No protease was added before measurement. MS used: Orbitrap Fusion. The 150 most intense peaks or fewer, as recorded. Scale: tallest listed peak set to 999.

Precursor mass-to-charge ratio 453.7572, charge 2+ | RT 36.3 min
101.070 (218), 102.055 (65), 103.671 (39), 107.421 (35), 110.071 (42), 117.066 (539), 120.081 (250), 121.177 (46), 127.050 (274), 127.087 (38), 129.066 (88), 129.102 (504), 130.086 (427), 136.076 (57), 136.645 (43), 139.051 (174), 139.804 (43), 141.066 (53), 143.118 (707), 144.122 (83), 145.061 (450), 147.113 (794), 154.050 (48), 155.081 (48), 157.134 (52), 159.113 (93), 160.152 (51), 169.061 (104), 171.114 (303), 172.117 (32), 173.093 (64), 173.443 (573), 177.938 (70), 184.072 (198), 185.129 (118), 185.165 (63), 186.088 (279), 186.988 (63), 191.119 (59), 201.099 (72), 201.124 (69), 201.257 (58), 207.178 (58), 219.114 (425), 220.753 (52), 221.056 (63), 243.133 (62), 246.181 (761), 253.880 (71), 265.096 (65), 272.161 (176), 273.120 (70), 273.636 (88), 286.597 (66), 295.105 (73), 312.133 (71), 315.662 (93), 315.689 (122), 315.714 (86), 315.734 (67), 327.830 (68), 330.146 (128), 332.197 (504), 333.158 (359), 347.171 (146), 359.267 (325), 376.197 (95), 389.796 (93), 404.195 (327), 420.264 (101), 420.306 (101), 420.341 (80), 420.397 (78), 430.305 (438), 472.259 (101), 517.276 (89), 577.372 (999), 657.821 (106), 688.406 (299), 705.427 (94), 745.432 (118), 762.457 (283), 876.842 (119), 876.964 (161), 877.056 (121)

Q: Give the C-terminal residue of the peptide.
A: The residue is lysine (K).

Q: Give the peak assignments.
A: 101.070 [imm. Q] | 117.066 [a(2)+] | 120.081 [imm. F] | 127.050 [b(2)-H2O+] | 129.102 [y(1)-H2O+] | 130.086 [y(1)-NH3+] | 145.061 [b(2)+] | 147.113 [y(1)+] | 157.134 [int AI-CO] | 184.072 [b(3)-H2O+] | 185.129 [int AI] | 186.088 [int GQ] | 191.119 [int FA-CO] | 219.114 [int FA] | 246.181 [y(2)+] | 273.120 [int SGQ] | 312.133 [b(4)-H2O+] | 330.146 [b(4)+] | 332.197 [int FAI] | 333.158 [int GQF] | 347.171 [int QFA] | 359.267 [y(3)+] | 404.195 [int GQFA] | 430.305 [y(4)+] | 577.372 [y(5)+] | 688.406 [y(6)-NH3+] | 705.427 [y(6)+] | 745.432 [y(7)-NH3+] | 762.457 [y(7)+]

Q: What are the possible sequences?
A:
1. GSGQFAIVK, firm, 99%

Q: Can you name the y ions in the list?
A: y1, y2, y3, y4, y5, y6 and y7.

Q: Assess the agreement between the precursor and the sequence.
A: theoretical_mz=453.7558; error=+3.1 ppm.

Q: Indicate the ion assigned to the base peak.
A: Peak at m/z 577.372, assigned y(5)+: the last 5 residues (FAIVK), charge 1+.

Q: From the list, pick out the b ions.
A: b2 and b4.